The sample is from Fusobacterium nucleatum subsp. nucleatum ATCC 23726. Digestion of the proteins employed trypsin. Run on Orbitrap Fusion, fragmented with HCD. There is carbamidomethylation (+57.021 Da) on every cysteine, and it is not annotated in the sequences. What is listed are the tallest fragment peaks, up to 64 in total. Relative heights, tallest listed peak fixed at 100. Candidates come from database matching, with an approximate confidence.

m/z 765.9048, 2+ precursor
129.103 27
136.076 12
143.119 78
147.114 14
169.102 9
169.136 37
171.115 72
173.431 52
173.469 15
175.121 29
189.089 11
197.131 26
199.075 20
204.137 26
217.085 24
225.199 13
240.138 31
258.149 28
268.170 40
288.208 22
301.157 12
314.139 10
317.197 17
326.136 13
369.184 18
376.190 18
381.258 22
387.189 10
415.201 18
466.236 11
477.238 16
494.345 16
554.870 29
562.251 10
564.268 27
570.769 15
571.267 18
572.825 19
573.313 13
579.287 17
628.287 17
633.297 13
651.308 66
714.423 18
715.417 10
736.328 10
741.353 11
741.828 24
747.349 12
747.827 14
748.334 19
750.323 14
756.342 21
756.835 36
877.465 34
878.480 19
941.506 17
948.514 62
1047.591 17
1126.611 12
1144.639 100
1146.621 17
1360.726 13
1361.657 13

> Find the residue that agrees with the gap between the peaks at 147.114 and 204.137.
The residue matching the gap of 57.023 is glycine (G), residue mass 57.021.

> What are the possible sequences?
1. AVSEPVALLSSTGN(deam)GK (confidence 0.95)

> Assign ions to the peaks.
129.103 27 y1-H2O
136.076 12 unknown
143.119 78 a2
147.114 14 y1
169.102 9 unknown
169.136 37 unknown
171.115 72 b2
173.431 52 unknown
173.469 15 unknown
175.121 29 unknown
189.089 11 unknown
197.131 26 unknown
199.075 20 unknown
204.137 26 y2
217.085 24 unknown
225.199 13 unknown
240.138 31 b3-H2O
258.149 28 b3
268.170 40 int. PVA
288.208 22 unknown
301.157 12 y3-H2O
314.139 10 int. SEP
317.197 17 unknown
326.136 13 unknown
369.184 18 b4-H2O
376.190 18 y4
381.258 22 unknown
387.189 10 b4
415.201 18 unknown
466.236 11 b5-H2O
477.238 16 y5
494.345 16 unknown
554.870 29 unknown
562.251 10 unknown
564.268 27 y6
570.769 15 unknown
571.267 18 unknown
572.825 19 y12++
573.313 13 unknown
579.287 17 unknown
628.287 17 unknown
633.297 13 y7-H2O
651.308 66 y7
714.423 18 unknown
715.417 10 unknown
736.328 10 unknown
741.353 11 unknown
741.828 24 unknown
747.349 12 y8-NH3
747.827 14 unknown
748.334 19 unknown
750.323 14 unknown
756.342 21 unknown
756.835 36 unknown
877.465 34 y9
878.480 19 unknown
941.506 17 unknown
948.514 62 y10
1047.591 17 y11
1126.611 12 y12-H2O
1144.639 100 y12
1146.621 17 unknown
1360.726 13 y14
1361.657 13 unknown

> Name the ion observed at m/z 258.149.
It is b3 at m/z 258.149: the first 3 residues (AVS), charge 1+.

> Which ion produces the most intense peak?
m/z 1144.639 is assigned as y12, that is, the last 12 residues (PVALLSSTGNGK), charge 1+.

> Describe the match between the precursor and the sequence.
The theoretical m/z is 765.9041, which gives an error of +0.9 ppm.